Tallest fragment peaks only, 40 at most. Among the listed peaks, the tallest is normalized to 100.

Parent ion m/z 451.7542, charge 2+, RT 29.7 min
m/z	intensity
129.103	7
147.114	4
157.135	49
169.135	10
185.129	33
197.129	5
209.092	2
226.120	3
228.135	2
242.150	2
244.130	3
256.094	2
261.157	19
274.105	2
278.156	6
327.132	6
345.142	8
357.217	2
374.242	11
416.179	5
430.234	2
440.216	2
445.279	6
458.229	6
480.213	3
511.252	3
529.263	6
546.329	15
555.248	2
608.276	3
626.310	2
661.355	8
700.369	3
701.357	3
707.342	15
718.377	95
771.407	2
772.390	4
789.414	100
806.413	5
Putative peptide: IAGDTALNK
Certainty: confident, 99%
PTMs: none | Molecular formula: C38H67N11O14 | Observed mass: 901.494 Da
Matched peaks: {"129.103": "y1-18", "147.114": "y1", "157.135": "a2", "185.129": "b2", "228.135": "internal LN", "242.150": "b3", "244.130": "y2-17", "256.094": "internal GDT-18", "261.157": "y2", "274.105": "internal GDT", "345.142": "internal AGDT", "357.217": "y3-17", "374.242": "y3", "430.234": "a5", "440.216": "b5-18", "445.279": "y4", "458.229": "b5", "511.252": "b6-18", "529.263": "b6", "546.329": "y5", "661.355": "y6", "700.369": "y7-18", "701.357": "y7-17", "718.377": "y7", "771.407": "y8-18", "772.390": "y8-17", "789.414": "y8"}

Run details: Source species: Homo sapiens. Fragmentation used: HCD.